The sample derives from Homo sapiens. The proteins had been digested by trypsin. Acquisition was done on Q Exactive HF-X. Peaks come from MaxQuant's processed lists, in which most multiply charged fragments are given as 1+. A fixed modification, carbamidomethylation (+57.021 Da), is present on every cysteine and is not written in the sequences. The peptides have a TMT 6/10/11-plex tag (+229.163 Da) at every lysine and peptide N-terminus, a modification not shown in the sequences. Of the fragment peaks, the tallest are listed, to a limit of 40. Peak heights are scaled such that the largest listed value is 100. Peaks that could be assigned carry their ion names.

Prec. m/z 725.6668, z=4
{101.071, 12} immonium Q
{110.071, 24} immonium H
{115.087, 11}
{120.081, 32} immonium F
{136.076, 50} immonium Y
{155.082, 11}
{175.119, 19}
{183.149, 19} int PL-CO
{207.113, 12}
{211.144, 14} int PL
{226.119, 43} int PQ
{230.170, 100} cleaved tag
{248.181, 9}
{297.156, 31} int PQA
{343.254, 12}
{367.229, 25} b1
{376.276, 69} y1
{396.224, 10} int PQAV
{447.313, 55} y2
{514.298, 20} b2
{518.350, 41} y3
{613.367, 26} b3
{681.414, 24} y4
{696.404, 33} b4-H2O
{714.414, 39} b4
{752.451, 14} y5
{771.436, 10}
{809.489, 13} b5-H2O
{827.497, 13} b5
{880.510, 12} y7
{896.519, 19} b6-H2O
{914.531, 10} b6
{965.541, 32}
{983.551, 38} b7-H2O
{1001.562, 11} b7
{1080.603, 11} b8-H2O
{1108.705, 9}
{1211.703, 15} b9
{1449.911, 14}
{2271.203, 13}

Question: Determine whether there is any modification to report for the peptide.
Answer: No modification to report.

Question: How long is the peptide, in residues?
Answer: The peptide has 24 residues.

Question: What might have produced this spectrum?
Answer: HFVTISSPLATQIPQAVGAAYAAK
Match probability: 99%